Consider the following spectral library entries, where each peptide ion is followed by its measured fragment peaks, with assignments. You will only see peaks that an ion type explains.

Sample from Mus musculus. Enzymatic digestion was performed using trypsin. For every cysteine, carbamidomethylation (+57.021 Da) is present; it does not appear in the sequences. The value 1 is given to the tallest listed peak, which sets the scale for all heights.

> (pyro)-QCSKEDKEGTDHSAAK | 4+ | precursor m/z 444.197
[102.055, 0.08] <imm. E>
[110.072, 0.52] <imm. H>
[129.102, 1.00] <y1-H2O>
[130.086, 0.26] <y1-NH3>
[147.112, 0.26] <y1>
[159.076, 0.06] <internal GT>
[200.138, 0.05] <y2-H2O>
[216.135, 0.17] <internal SK>
[218.150, 0.15] <y2>
[244.075, 0.17] <a2>
[257.142, 0.11] <y5²⁺>
[272.070, 0.14] <b2>
[289.186, 0.08] <y3>
[348.508, 0.06] <y10³⁺>
[373.172, 0.05] <internal KED>
[376.219, 0.28] <y4>
[384.683, 0.10] <y8-H2O²⁺>
[393.690, 0.15] <y8²⁺>
[439.694, 0.26] <precursor-H2O⁴⁺>
[439.947, 0.15] <precursor-H2O⁴⁺ 13C>
[449.207, 0.15] <y9-H2O²⁺>
[458.210, 0.07] <y9²⁺>
[466.855, 0.13] <b12³⁺>
[485.700, 0.06] <b8-H2O²⁺>
[487.199, 0.05] <b4>
[494.701, 0.05] <b8²⁺>
[495.865, 0.12] <b13³⁺>
[501.571, 0.08] <y14³⁺>
[513.276, 0.05] <y5>
[543.224, 0.06] <b15³⁺>
[598.225, 0.08] <b5-H2O>
[616.239, 0.11] <b5>
[622.249, 0.07] <b11-H2O²⁺>
[628.304, 0.05] <y6>
[631.252, 0.26] <b11²⁺>
[635.286, 0.04] <y12-H2O²⁺>
[699.778, 0.10] <b12²⁺>
[713.256, 0.05] <b6-H2O>
[731.271, 0.19] <b6>
[786.373, 0.05] <y8>
[859.363, 0.04] <b7>
Assignment confidence: almost certain

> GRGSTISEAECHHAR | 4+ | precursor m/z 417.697
[102.055, 0.11] <imm. E>
[110.072, 0.38] <imm. H>
[133.043, 0.07] <imm. C(cam)>
[171.076, 0.15] <internal ST-H2O>
[173.092, 0.22] <internal EA-CO>
[175.119, 0.51] <y1>
[189.087, 0.45] <internal ST>
[192.110, 0.08] <y3²⁺>
[199.071, 0.07] <internal SE-H2O>
[201.087, 0.08] <internal EA>
[217.082, 0.44] <internal SE>
[246.156, 0.50] <y2>
[260.638, 0.12] <y4²⁺>
[288.119, 0.12] <internal SEA>
[340.656, 0.29] <y5²⁺>
[358.183, 0.08] <b4>
[383.215, 0.67] <y3>
[396.175, 0.15] <y6-H2O²⁺>
[405.178, 0.08] <y6²⁺>
[431.238, 0.35] <a5>
[440.694, 0.61] <y7²⁺>
[459.231, 1.00] <b5>
[496.210, 0.17] <y8-H2O²⁺>
[505.217, 0.18] <y8²⁺>
[520.273, 0.40] <y4>
[539.729, 0.08] <y9-H2O²⁺>
[544.322, 0.23] <a6>
[548.732, 0.59] <y9²⁺>
[572.315, 0.16] <b6>
[680.306, 0.33] <y5>
[809.347, 0.17] <y6>
[880.388, 0.27] <y7>
Assignment confidence: almost certain

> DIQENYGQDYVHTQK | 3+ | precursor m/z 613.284
[101.071, 0.16] <imm. Q>
[110.072, 0.08] <imm. H>
[129.102, 0.12] <y1-H2O>
[130.086, 0.05] <y1-NH3>
[136.076, 0.23] <imm. Y>
[147.113, 0.11] <y1>
[158.092, 0.05] <internal GQ-CO>
[186.087, 0.07] <internal GQ>
[201.123, 1.00] <a2>
[226.082, 0.03] <internal EN-H2O>
[229.118, 0.09] <b2>
[230.113, 0.06] <internal TQ>
[239.114, 0.03] <internal HT>
[240.097, 0.04] <internal QE-H2O>
[242.149, 0.03] <internal IQ>
[244.091, 0.06] <internal EN>
[258.108, 0.07] <internal QE>
[258.145, 0.04] <y2-NH3>
[275.172, 0.06] <y2>
[354.140, 0.03] <internal QEN-H2O>
[357.177, 0.03] <b3>
[372.151, 0.03] <internal QEN>
[376.220, 0.13] <y3>
[495.268, 0.06] <y4-H2O>
[501.240, 0.04] <y8-NH3²⁺>
[513.277, 0.18] <y4>
[538.264, 0.05] <y9²⁺>
[619.792, 0.05] <y10²⁺>
[676.813, 0.03] <y11²⁺>
[732.826, 0.03] <y12-NH3²⁺>
[775.408, 0.07] <y6>
[796.358, 0.03] <y13-H2O²⁺>
[796.857, 0.08] <y13-NH3²⁺>
[890.433, 0.10] <y7>
[1001.471, 0.02] <y8-NH3>
[1018.492, 0.03] <y8>
[1058.492, 0.03] <y9-NH3>
[1075.512, 0.16] <y9>
[1238.580, 0.04] <y10>
[1352.617, 0.02] <y11>
Assignment confidence: almost certain

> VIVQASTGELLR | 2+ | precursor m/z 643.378
[101.071, 0.21] <imm. Q>
[158.092, 0.18] <y1-NH3>
[175.119, 1.00] <y1>
[185.165, 0.71] <a2>
[213.160, 0.77] <b2>
[288.203, 0.51] <y2>
[478.761, 0.20] <y9-H2O²⁺>
[512.318, 0.26] <y4-H2O>
[688.398, 0.17] <y6>
[775.431, 0.55] <y7>
[846.467, 0.86] <y8>
[957.502, 0.17] <y9-NH3>
[974.525, 0.57] <y9>
[1073.591, 0.74] <y10>
Assignment confidence: almost certain

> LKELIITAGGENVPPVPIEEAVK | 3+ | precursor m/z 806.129
[102.055, 0.04] <imm. E>
[129.102, 0.20] <y1-H2O>
[130.086, 0.06] <y1-NH3>
[147.113, 0.12] <y1>
[169.134, 0.07] <internal VP-CO>
[195.111, 0.03] <internal PP>
[197.128, 0.08] <internal VP>
[199.181, 0.04] <internal LI-CO>
[215.139, 0.04] <internal IT>
[227.174, 0.03] <internal LI>
[242.184, 0.04] <b2>
[243.133, 0.03] <internal EL>
[244.091, 0.03] <internal EN>
[294.181, 0.10] <internal VPP>
[356.217, 0.03] <internal ELI>
[358.135, 0.03] <internal GGEN>
[371.228, 0.03] <b3>
[393.221, 0.06] <y7²⁺>
[469.228, 0.03] <internal PIEE>
[484.316, 0.05] <b4>
[539.810, 1.00] <y10²⁺>
[597.398, 0.09] <b5>
[639.334, 0.06] <internal PIEEAV>
[710.485, 0.07] <b6>
[785.441, 0.37] <y7>
[811.523, 0.03] <b7>
[882.574, 0.04] <b8>
[884.517, 0.04] <y8>
[981.561, 0.23] <y9>
[1078.614, 0.83] <y10>
[1125.664, 0.05] <b11>
[1239.694, 0.10] <b12>
[1338.767, 0.12] <b13>
Assignment confidence: almost certain